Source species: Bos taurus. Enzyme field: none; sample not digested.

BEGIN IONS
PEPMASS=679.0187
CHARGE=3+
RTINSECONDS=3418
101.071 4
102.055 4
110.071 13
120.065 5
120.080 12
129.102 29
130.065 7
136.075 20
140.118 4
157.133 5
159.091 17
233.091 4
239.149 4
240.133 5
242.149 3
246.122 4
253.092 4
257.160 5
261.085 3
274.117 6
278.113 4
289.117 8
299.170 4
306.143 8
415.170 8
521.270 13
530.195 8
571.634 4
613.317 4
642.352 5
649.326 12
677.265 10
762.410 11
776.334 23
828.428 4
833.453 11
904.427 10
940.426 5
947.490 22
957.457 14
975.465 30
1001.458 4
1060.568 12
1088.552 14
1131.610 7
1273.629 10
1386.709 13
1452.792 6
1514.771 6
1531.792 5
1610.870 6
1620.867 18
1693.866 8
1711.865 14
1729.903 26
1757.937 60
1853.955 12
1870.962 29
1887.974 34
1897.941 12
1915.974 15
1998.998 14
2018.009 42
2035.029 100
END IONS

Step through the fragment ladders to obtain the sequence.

The precursor m/z of 679.0187 at charge 3+ translates to a neutral mass of 2034.034 Da.

y-ion ladder, read starting at the C-terminus, from H2O plus a proton (19.018):
y1 120.065: +101.047 = T
y2 306.143: +186.078 = W
y4 521.270: +215.127 = maybe K + S; order not shown
y5 649.326: +128.056 = Q
y6 762.410: +113.084 = L/I
y7 833.453: +71.043 = A
y8 947.490: +114.037 = N
y9 1060.568: +113.078 = L/I
y10 1131.610: +71.042 = A
y 1620.867: +489.257 = an unresolved gap
y 1757.937: +137.070 = H
Last y -> MH+ (whole peptide): 277.10 = maybe N + Y; order not shown

b-ion series, N-terminus onward, starting at 1.007 (a proton):
b2 278.113: +277.106 = maybe N + Y; order not shown
b3 415.170: +137.057 = H
b4 530.195: +115.025 = D
b5 677.265: +147.070 = F
b6 776.334: +99.069 = V
b7 904.427: +128.093 = K
b8 975.465: +71.038 = A
b9 1088.552: +113.087 = L/I
b11 1273.629: +185.077 = maybe A + N, or G + Q; order not shown
b12 1386.709: +113.080 = L/I
b13 1514.771: +128.062 = Q
b15 1729.903: +215.132 = maybe K + S; order not shown
b16 1915.974: +186.071 = W
Remaining mass between the last b ion and MH+ - H2O: 101.06 = T

Reading, N- to C-terminus: <gap 277.106>HDFVKALNALQ<gap 215.132>WT (unresolved stretches are given as masses). Each L may be isoleucine.

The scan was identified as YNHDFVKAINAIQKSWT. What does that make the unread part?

- YN: calculated 277.106, observed 277.106
- KS: calculated 215.127, observed 215.132
Calculated mass 2034.032 Da; observed 2034.034 Da.

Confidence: near certain, 99%
Labelled peaks: {"101.07": "imm(Q)", "102.06": "y1-H2O", "110.07": "imm(H)", "120.07": "y1", "120.08": "imm(F)", "136.08": "imm(Y)", "159.09": "imm(W)", "242.15": "int. IQ", "246.12": "int. SW-CO", "253.09": "int. HD", "257.16": "int. QK", "261.09": "b2-NH3", "274.12": "int. SW", "278.11": "b2", "299.17": "int. AIN", "306.14": "y2", "415.17": "b3", "521.27": "y4", "530.20": "b4", "649.33": "y5", "677.27": "b5", "762.41": "y6", "776.33": "b6", "833.45": "y7", "904.43": "b7", "947.49": "y8", "957.46": "b8-H2O", "975.47": "b8", "1060.57": "y9", "1088.55": "b9", "1131.61": "y10", "1273.63": "b11", "1386.71": "b12", "1514.77": "b13", "1620.87": "y14", "1729.90": "b15", "1757.94": "y15", "1853.96": "y16-H2O", "1887.97": "a16", "1915.97": "b16", "2035.03": "precursor"}